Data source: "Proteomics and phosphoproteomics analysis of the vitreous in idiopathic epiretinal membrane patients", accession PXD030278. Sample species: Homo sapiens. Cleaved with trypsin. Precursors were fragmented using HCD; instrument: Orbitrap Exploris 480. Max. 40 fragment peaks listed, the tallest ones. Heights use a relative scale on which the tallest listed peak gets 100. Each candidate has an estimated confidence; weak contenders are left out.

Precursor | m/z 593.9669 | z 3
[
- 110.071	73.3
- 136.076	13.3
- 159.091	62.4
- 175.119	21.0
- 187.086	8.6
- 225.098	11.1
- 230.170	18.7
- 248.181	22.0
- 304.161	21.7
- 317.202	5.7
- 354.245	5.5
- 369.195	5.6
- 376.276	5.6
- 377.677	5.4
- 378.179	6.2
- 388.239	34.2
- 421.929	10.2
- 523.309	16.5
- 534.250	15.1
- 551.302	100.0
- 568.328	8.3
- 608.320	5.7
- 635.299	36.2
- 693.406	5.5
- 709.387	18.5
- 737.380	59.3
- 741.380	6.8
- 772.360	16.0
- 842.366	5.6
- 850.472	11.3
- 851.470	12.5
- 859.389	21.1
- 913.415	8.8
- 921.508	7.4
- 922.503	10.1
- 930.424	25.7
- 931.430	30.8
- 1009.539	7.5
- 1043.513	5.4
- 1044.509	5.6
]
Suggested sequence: (tmt)-SAYWIASHTTEER
Confidence: confident, 99%
Close rivals: n/a
PTMs: a TMT 6/10/11-plex tag on the N-terminus | Molecular formula: C76[13C]4H119N20[15N]O25 | Matched intensity: 79% | Cleavages seen: 11 of 12 | Precursor neutral mass: 1778.879 Da | Order taken from the database: T10-E11
Assigned peaks:
[
- 110.071	73.3 (imm H)
- 136.076	13.3 (imm Y)
- 159.091	62.4 (imm W)
- 175.119	21.0 (y1)
- 187.086	8.6 (?)
- 225.098	11.1 (int. SH)
- 230.170	18.7 (intact tag)
- 248.181	22.0 (?)
- 304.161	21.7 (y2)
- 317.202	5.7 (b1)
- 354.245	5.5 (?)
- 369.195	5.6 (?)
- 376.276	5.6 (?)
- 377.677	5.4 (y6-H2O²⁺)
- 378.179	6.2 (?)
- 388.239	34.2 (b2)
- 421.929	10.2 (?)
- 523.309	16.5 (a3)
- 534.250	15.1 (y4)
- 551.302	100.0 (b3)
- 568.328	8.3 (?)
- 608.320	5.7 (?)
- 635.299	36.2 (y5)
- 693.406	5.5 (?)
- 709.387	18.5 (a4)
- 737.380	59.3 (b4)
- 741.380	6.8 (?)
- 772.360	16.0 (y6)
- 842.366	5.6 (y7-NH3)
- 850.472	11.3 (b5)
- 851.470	12.5 (?)
- 859.389	21.1 (y7)
- 913.415	8.8 (?)
- 921.508	7.4 (b6)
- 922.503	10.1 (?)
- 930.424	25.7 (y8)
- 931.430	30.8 (?)
- 1009.539	7.5 (?)
- 1043.513	5.4 (y9)
- 1044.509	5.6 (y9+i)
]